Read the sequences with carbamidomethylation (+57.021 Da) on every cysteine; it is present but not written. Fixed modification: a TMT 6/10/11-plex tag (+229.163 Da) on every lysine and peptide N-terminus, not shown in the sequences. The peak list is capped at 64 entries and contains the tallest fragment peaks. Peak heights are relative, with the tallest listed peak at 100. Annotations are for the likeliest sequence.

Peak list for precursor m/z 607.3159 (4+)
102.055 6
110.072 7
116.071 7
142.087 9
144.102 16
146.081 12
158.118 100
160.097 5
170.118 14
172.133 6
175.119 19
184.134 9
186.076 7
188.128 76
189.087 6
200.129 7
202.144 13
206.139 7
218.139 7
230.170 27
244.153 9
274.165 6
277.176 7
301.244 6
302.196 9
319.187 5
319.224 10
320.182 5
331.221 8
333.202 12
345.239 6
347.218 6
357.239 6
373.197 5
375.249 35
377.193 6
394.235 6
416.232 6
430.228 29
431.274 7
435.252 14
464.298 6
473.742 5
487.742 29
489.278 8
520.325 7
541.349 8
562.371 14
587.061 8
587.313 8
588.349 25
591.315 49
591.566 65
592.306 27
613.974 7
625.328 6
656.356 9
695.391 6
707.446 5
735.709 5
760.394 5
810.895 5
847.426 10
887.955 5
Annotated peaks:
- p-CH4SO^4 13C, 591.57
- p-CH4SO^4, 591.32
- b6^2, 430.23
- b7^2, 487.74
- intact tag, 230.17
- y5, 588.35
- y1, 175.12
- y8, 847.43
- b4-NH3, 656.36
- y4, 489.28
- b1, 331.22
- E immonium, 102.06
- y7, 760.39
Leading candidate: TREGADDKM(ox)TSGDVLSNR
Match confidence: 0.90
Lower-ranked matches: none
Mods: oxidation on M9
Molecular formula: C92[13C]8H170N28[15N]2O37S
Mass error: +3.0 ppm
Explained intensity: 33%
Bonds covered: 8 of 17
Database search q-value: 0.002
Source protein: Golgi-resident adenosine 3',5'-bisphosphate 3'-phosphatase (Bpnt2, Q80V26)
Location: 96-113
Species: Mus musculus
Order taken from the database: R2-D6, K8-T10, G12-D13, L15-N17

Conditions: Organism of origin: Mus musculus. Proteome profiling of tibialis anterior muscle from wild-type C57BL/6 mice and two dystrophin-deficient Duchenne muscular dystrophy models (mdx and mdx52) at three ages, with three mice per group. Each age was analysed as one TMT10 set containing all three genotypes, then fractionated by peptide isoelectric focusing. Conditions of this sample: strain: C57BL/6 background; material: tibialis anterior muscle; health: mixed: healthy and Duchenne muscular dystrophy models; time: 16 weeks of age; multiplexed genotypes: wild type, mdx, mdx52 (3 mice each); fraction: IEF fraction 55. enzyme=trypsin. How were the spectra acquired? On Q Exactive, using HCD.